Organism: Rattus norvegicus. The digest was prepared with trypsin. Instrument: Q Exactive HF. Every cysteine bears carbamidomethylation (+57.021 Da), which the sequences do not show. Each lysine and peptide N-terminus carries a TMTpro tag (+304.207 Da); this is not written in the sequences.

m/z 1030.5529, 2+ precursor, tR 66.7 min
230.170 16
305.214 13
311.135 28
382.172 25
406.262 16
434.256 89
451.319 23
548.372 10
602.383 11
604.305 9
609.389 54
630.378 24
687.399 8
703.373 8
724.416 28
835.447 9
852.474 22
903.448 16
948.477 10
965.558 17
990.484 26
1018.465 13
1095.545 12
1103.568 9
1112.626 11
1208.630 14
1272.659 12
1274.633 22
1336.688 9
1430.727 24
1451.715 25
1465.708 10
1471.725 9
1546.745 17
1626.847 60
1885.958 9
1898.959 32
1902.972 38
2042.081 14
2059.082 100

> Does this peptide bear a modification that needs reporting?
None.

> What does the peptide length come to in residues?
Residues: 13.

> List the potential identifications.
EPVGTCFLQDGTK
P(correct): 99%

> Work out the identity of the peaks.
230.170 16 ?
305.214 13 cleaved tag
311.135 28 ?
382.172 25 ?
406.262 16 a1
434.256 89 b1
451.319 23 y1
548.372 10 ?
602.383 11 a3
604.305 9 ?
609.389 54 y3
630.378 24 b3
687.399 8 b4
703.373 8 ?
724.416 28 y4
835.447 9 y5-17
852.474 22 y5
903.448 16 ?
948.477 10 b6
965.558 17 y6
990.484 26 ?
1018.465 13 ?
1095.545 12 b7
1103.568 9 ?
1112.626 11 y7
1208.630 14 b8
1272.659 12 y8
1274.633 22 ?
1336.688 9 b9
1430.727 24 y10
1451.715 25 b10
1465.708 10 ?
1471.725 9 ?
1546.745 17 ?
1626.847 60 y12
1885.958 9 ?
1898.959 32 ?
1902.972 38 ?
2042.081 14 ?
2059.082 100 ?